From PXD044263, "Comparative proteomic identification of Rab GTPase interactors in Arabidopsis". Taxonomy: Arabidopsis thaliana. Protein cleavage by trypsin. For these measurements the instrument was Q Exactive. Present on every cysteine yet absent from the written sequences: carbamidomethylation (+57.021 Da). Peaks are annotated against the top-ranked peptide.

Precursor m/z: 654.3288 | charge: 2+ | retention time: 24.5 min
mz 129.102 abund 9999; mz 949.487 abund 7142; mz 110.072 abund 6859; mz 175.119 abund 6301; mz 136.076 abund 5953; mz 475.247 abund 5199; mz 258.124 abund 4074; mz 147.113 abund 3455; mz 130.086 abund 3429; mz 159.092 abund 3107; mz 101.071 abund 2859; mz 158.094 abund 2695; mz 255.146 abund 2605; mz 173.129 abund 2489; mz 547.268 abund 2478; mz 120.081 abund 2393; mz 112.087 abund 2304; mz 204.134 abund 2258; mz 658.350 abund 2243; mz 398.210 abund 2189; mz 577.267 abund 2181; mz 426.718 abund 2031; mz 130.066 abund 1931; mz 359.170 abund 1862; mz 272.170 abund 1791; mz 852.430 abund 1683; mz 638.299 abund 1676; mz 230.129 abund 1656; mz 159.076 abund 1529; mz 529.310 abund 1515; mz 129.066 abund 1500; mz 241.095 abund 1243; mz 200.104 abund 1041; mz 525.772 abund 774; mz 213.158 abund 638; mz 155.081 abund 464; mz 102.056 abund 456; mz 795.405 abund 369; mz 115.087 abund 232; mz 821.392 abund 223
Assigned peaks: y1 (147.113), y4 (529.310), y5 (658.350), y6 (795.405), y6^2+ (398.210), y7 (852.430), y7^2+ (426.718), y8 (949.487), y8^2+ (475.247), y9^2+ (525.772), b2 (258.124), b3 (359.170), y1-H2O (129.102), y1-NH3 (130.086), a2 (230.129), int. PG (155.081), E immonium (102.056), H immonium (110.072), R-NH3 immonium (112.087), W immonium (159.092)
Putative peptide: WATPGHEERPK, 99%
PTMs: none | Calculated monoisotopic mass: 1306.6418 Da | Matched intensity: 58% | Backbone bonds with an ion: 7 of 10 | Observed mass: 1306.643 Da | Order not shown by the fragments: W1-A2, E8-P10